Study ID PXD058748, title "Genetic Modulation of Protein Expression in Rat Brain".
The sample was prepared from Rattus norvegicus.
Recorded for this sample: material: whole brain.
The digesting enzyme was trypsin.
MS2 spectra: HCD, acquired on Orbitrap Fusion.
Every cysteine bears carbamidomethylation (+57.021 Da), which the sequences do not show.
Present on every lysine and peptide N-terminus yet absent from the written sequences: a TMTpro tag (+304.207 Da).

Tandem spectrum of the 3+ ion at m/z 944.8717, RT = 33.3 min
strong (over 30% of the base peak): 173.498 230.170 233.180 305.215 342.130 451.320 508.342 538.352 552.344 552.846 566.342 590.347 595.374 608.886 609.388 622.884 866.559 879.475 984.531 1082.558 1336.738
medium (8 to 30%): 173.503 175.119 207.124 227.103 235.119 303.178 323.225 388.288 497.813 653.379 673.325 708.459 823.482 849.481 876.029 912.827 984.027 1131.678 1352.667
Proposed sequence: KEPPKEEPAQLSGPEAGR (90%)
Theoretical neutral mass: 2831.5963 Da | Intensity explained: 21% | Cleavages seen: 5 of 17 | Precursor neutral mass: 2831.593 Da | Order not fixed by the main ion series: K1-E2, P3-E7, P8-L11, S12-E15, A16-G17
Peak annotations:
m/z 175.12: y1
m/z 303.18: y3
m/z 305.22: whole tag
m/z 673.33: y7
m/z 866.56: b2
m/z 876.03: b7²⁺
m/z 984.03: y16²⁺
m/z 984.53: y16²⁺ M+1
m/z 1082.56: y11